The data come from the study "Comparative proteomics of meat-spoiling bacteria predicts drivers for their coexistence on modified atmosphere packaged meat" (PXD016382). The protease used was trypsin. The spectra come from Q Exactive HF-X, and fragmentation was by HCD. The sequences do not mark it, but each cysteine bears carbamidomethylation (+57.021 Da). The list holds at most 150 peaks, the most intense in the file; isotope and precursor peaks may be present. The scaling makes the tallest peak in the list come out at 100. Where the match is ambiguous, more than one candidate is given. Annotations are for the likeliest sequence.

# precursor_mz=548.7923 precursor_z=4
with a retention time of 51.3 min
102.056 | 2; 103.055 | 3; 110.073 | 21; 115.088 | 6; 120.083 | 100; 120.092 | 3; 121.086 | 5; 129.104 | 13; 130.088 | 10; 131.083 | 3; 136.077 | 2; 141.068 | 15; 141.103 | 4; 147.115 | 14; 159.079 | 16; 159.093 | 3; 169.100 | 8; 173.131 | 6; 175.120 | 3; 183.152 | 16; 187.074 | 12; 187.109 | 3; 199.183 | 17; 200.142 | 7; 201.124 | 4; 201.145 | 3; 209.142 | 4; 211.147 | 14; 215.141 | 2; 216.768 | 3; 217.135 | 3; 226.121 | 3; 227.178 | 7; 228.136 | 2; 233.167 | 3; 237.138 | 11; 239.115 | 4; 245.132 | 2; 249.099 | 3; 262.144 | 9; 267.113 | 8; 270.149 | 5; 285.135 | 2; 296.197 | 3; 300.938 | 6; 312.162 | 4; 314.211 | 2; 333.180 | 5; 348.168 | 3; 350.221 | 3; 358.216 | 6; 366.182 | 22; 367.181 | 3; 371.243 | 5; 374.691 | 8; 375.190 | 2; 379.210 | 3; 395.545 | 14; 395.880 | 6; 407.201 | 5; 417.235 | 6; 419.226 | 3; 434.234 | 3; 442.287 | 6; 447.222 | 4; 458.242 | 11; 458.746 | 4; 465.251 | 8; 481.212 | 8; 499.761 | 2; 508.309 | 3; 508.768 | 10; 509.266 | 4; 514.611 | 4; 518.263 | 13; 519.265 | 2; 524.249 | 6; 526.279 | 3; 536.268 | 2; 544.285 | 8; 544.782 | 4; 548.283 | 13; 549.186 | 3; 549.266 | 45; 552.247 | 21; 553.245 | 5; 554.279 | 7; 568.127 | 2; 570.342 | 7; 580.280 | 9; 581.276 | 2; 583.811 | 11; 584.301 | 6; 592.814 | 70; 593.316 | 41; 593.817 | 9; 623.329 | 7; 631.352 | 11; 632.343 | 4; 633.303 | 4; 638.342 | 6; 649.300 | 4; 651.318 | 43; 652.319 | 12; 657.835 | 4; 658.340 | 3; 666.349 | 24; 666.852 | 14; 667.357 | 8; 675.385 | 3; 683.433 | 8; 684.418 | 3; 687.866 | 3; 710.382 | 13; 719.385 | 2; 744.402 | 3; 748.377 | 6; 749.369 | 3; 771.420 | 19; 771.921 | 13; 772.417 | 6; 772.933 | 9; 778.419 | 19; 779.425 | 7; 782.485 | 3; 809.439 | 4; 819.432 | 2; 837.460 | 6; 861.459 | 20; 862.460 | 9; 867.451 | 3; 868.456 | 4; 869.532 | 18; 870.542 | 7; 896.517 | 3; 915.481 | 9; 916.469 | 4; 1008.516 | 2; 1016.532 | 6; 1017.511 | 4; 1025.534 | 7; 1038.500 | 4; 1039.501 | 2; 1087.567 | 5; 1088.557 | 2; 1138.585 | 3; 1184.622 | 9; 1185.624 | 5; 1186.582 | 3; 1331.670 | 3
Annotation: F immonium = 120.083; y11++ = 592.814; b6 = 651.318; y11++ iso1 = 593.316; y12++ = 666.349; internal-VEH = 366.182; b5 = 552.247; H immonium = 110.073; b8 = 861.459; y14++ = 771.420; y7 = 778.419; internal-PI-CO = 183.152; a2 = 159.079; y1 = 147.115; y12++ iso1 = 666.852; y11+++ = 395.545; internal-PI = 211.147; y5 = 518.263; y1-H2O = 129.104; y14++ iso1 = 771.921; b2 = 187.074; b6 iso1 = 652.319; y6 = 631.352; y11-H2O++ = 583.811; y8++ = 458.242; internal-HV = 237.138; y9++ = 508.768; y1-NH3 = 130.088; y11 = 1184.622; y11++ iso2 = 593.817; b8 iso1 = 862.460; y2 = 262.144; y8 = 915.481; internal-PA = 169.100; y10++ = 544.285; y12++ iso2 = 667.357; internal-EH = 267.113; internal-VEHV = 465.251; b7++ = 374.691; internal-DVEH = 481.212; internal-PATHF = 554.279; y7 iso1 = 779.425; internal-PIF = 358.216; y9 = 1016.532; b7 = 748.377; a5 = 524.249; y14++ iso2 = 772.417; y11-NH3++ = 584.301; y11+++ iso1 = 395.880; internal-PAT = 270.149; y11 iso1 = 1185.624; y3 = 333.180; F immonium iso1 = 121.086; y10 = 1087.567; y8++ iso1 = 458.746; internal-HV-CO = 209.142; y9++ iso1 = 509.266; internal-PA-CO = 141.103; internal-TH = 239.115; y4 = 447.222; y10++ iso1 = 544.782; b6-H2O = 633.303; y12-NH3++ = 657.835; y14+++ = 514.611; internal-EH-H2O = 249.099; internal-FP-CO = 217.135; y12-NH3++ iso1 = 658.340; E immonium = 102.056; y9-H2O++ = 499.761; y5 iso1 = 519.265; internal-FP = 245.132; b7++ iso1 = 375.190
Candidate: ADVEHVPIFPATHFIANADK
Est. probability: 99%
Chemical formula: C101H150N26O29; Error: +15.4 ppm; Backbone bonds with an ion: 16 of 19; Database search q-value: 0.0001; Source protein: UvrABC system protein B (uvrB, A0AAW9JXL0); Position in protein: 237-256; Measured neutral mass: 2191.140 Da; Order not shown by the fragments: A1-D2, V3-H5
Likely also present: TGLVHISEVSDTFIK, charge 3, m/z 549.30; its peaks: y6 = 710.382; b8 = 837.460; y9 = 1025.534; b11 = 1138.585